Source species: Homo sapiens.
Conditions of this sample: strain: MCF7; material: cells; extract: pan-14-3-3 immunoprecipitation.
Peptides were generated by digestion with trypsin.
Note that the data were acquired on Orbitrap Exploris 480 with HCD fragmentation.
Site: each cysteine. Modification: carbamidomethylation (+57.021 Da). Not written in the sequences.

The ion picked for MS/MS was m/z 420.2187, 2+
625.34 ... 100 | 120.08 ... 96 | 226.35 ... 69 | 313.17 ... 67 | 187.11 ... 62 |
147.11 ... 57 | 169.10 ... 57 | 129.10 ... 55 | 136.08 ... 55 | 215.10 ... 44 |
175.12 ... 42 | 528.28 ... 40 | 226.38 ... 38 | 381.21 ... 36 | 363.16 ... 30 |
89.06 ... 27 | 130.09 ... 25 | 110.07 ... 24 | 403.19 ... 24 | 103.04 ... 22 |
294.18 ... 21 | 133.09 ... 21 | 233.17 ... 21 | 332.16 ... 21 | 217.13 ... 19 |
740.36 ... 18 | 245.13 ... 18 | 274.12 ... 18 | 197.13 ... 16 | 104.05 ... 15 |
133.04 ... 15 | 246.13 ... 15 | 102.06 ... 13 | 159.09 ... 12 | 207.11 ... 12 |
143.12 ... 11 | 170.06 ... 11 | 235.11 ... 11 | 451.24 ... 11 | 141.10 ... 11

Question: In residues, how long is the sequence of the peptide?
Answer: It contains 7 residues.

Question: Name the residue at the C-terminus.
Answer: Lysine, i.e. K.

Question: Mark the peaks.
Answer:
m/z 147.11: y1 +K
m/z 294.18: y2 +F
m/z 381.21: y3 +S
m/z 528.28: y4 +F
m/z 625.34: y5 +P
m/z 313.17: y5 2+
m/z 740.36: y6 +D
m/z 215.10: b2 +VD
m/z 129.10: y1-H2O
m/z 130.09: y1-NH3
m/z 187.11: a2
m/z 207.11: int(FS-CO)
m/z 217.13: int(PF-CO)
m/z 235.11: int(FS)
m/z 245.13: int(PF)
m/z 332.16: int(PFS)
m/z 120.08: imm. F

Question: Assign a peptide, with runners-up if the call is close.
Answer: VDPFSFK - 0.99